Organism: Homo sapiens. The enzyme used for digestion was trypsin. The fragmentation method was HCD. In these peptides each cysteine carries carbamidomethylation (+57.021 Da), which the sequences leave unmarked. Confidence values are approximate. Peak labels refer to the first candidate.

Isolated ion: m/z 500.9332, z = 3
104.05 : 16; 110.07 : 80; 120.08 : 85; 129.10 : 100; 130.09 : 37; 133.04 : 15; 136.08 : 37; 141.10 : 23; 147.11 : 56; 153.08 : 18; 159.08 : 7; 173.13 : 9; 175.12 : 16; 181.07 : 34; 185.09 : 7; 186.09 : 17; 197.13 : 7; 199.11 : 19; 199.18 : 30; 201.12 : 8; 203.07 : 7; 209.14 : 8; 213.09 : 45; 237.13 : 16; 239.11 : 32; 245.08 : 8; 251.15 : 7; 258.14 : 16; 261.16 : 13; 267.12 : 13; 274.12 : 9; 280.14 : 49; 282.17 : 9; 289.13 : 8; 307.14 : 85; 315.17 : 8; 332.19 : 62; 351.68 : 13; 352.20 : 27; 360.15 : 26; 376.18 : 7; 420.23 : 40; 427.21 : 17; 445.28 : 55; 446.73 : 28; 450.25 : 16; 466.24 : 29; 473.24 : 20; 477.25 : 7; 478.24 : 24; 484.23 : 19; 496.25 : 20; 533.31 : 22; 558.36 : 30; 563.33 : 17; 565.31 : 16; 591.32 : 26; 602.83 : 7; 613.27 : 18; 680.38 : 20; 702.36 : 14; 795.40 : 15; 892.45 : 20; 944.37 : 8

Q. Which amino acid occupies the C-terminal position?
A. Residue: lysine (K).

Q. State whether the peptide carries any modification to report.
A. No, nothing to report.

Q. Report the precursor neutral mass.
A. Mass (neutral) 1499.778 Da, computed as (m/z − 1.00728) × 3.

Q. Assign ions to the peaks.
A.
ion	m/z
y1 +K	147.11
y2 +C	307.14
y3 +I	420.23
y4 +L	533.31
y5 +F	680.38
y6 +D	795.40
y7 +P	892.45
y7 2+	446.73
b2 +EK	258.14
b4 +TH	496.25
y1-H2O	129.10
y1-NH3	130.09
y2-H2O	289.13
b4-H2O	478.24
b5-H2O	591.32
int(THL)	352.20
int(PDF)	360.15
int(DFL)	376.18
int(LPDF)	473.24
imm(H)	110.07
imm(F)	120.08
imm(C(cam))	133.04

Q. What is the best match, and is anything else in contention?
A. EKTHLPDFLICK
Est. probability: 99%